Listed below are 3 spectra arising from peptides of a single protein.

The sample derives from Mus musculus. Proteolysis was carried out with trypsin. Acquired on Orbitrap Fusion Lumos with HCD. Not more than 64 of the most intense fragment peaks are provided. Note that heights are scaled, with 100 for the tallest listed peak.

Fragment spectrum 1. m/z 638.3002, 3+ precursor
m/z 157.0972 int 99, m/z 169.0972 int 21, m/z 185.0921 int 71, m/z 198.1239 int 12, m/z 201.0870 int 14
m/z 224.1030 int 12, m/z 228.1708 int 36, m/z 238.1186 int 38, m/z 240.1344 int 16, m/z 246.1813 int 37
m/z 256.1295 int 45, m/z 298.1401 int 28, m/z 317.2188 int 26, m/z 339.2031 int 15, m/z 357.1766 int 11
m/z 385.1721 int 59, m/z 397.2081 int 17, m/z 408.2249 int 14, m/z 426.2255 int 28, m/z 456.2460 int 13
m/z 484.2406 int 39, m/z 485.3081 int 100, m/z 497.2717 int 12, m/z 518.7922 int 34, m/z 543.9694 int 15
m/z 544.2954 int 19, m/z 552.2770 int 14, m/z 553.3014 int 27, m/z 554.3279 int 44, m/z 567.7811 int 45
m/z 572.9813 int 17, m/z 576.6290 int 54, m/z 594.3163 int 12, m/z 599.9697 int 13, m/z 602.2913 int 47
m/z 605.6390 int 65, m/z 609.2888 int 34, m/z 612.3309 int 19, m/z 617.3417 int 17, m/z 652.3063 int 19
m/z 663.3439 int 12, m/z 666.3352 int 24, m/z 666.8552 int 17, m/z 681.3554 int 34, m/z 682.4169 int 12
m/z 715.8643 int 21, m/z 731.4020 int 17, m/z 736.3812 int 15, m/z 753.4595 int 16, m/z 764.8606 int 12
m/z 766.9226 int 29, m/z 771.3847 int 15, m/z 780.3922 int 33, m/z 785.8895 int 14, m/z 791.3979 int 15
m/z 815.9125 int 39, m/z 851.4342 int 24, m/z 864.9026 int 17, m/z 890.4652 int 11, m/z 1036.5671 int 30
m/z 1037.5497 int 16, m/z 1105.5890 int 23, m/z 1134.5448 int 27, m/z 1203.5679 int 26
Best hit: SPAEVKS[+79.9663]PGEAKS[+79.9663]PAAVK [almost certain]
Peak assignments: a2 = 157.0972, int. PA = 169.0972, b2 = 185.0921, int. AE = 201.0870, y2-H2O = 228.1708, b3-H2O = 238.1186, int. PAA = 240.1344, y2 = 246.1813, b3 = 256.1295, int. PAE = 298.1401, y3 = 317.2188, int. PAAV = 339.2031, a4 = 357.1766, b4 = 385.1721, int. PAEV = 397.2081, y8++ = 426.2255, a5 = 456.2460, b5 = 484.2406, y5 = 485.3081, y11-H3PO4++ = 518.7922, y6-H3PO4 = 554.3279, y11++ = 567.7811, y12-H3PO4++ = 602.2913, p-H3PO4+++ = 605.6390, y17+++ = 609.2888, b6 = 612.3309, y6 = 652.3063, y13-H3PO4++ = 666.3352, b7-H3PO4 = 681.3554, y8-H3PO4 = 753.4595, y14++ = 764.8606, y16-H3PO4++ = 815.9125, y8 = 851.4342, y16++ = 864.9026, y12-H3PO4 = 1203.5679

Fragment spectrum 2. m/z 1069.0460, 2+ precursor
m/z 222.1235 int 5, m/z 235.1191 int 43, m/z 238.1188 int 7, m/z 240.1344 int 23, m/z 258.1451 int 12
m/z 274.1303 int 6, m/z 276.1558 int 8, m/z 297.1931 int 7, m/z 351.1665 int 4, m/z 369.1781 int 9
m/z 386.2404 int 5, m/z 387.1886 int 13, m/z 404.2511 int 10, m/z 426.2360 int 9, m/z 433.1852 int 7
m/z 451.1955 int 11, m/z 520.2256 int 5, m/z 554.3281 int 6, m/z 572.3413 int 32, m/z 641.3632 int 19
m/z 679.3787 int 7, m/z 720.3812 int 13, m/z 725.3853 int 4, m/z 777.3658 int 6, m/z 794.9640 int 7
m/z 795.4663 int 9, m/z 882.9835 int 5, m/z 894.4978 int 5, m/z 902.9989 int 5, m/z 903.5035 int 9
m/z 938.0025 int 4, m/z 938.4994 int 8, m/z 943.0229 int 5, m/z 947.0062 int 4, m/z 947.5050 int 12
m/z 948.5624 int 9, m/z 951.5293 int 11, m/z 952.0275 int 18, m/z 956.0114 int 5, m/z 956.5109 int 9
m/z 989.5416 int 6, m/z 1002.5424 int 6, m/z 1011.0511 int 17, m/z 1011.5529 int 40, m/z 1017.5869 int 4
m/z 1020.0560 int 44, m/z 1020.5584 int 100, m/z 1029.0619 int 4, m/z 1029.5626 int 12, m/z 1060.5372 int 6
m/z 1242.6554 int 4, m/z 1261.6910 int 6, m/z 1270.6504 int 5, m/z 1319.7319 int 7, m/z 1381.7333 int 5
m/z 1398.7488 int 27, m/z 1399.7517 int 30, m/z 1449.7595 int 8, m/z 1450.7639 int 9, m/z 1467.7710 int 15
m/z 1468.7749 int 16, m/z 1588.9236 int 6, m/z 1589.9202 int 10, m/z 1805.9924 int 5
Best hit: HPTDIRPPEQVKS[+79.9663]PAKEK [almost certain]
Peak assignments: b2 = 235.1191, y2-H2O = 258.1451, y2 = 276.1558, int. PAK = 297.1931, y3-H2O = 386.2404, y3 = 404.2511, int. PAKE = 426.2360, b4-H2O = 433.1852, b4 = 451.1955, y5-H2O = 554.3281, y5 = 572.3413, y6-H3PO4 = 641.3632, int. PPEQVK = 679.3787, b6 = 720.3812, y14-H3PO4++ = 794.9640, y14-H3PO4++ isotope = 795.4663, y16-H3PO4++ = 902.9989, y16-H3PO4++ isotope = 903.5035, b17-H3PO4++ = 947.0062, y17-H3PO4++ = 951.5293, y17-H3PO4++ isotope = 952.0275, p-H3PO4++ = 1020.0560, p-H3PO4++ isotope = 1020.5584, p-NH3++ = 1060.5372, a11 = 1242.6554, b11 = 1270.6504, y12-H3PO4 = 1319.7319, b12-NH3 = 1381.7333, b12 = 1398.7488, b12 isotope = 1399.7517, b13-H3PO4 = 1467.7710, b13-H3PO4 isotope = 1468.7749, y14-H3PO4 = 1588.9236, y14-H3PO4 isotope = 1589.9202

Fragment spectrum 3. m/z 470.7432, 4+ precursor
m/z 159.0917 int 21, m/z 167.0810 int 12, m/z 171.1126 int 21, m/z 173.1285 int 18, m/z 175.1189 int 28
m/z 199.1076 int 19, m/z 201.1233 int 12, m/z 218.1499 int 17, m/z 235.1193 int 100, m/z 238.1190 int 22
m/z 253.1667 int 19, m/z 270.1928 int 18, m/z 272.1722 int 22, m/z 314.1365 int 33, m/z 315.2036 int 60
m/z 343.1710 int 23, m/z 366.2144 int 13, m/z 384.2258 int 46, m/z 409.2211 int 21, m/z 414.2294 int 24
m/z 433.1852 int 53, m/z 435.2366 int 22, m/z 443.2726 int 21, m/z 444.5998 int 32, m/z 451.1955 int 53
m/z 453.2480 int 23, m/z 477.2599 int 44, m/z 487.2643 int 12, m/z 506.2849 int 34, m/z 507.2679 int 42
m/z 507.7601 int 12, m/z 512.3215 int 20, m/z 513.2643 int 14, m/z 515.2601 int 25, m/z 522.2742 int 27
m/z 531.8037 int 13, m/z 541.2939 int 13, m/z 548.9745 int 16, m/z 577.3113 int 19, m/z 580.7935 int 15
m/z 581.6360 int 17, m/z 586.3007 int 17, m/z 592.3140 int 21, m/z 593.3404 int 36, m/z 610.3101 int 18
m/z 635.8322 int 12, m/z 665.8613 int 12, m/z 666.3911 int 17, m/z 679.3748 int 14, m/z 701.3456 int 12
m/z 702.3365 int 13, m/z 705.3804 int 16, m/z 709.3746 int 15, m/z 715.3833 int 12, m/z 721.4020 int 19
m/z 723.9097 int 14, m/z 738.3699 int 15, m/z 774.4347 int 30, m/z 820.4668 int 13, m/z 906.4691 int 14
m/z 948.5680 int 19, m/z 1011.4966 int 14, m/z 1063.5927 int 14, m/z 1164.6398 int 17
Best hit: HPTDIRPPEQVKS[+79.9663]PAK [almost certain]
Peak assignments: int. PT-CO = 171.1126, int. PT = 199.1076, y2-NH3 = 201.1233, y2 = 218.1499, b2 = 235.1193, int. IR = 270.1928, int. PTD = 314.1365, y3 = 315.2036, y4-H3PO4 = 384.2258, b7++ = 409.2211, b4-H2O = 433.1852, b4 = 451.1955, y12+++ = 477.2599, y5-H3PO4 = 512.3215, b9-H2O++ = 513.2643, b9++ = 522.2742, y10-H3PO4++ = 531.8037, y10++ = 580.7935, y15+++ = 581.6360, b10++ = 586.3007, b11++ = 635.8322, y12-H3PO4++ = 666.3911, y6 = 709.3746, y12++ = 715.3833, y13-H3PO4++ = 723.9097, y14-H3PO4++ = 774.4347

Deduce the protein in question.
Neurofilament heavy polypeptide (Nefh, P19246).

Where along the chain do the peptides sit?
SPAEVKSPGEAKSPAAVK (709-726), HPTDIRPPEQVKSPAK (847-862), HPTDIRPPEQVKSPAKEK (847-864).

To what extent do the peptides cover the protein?
36 of 1090 residues, which is 3%.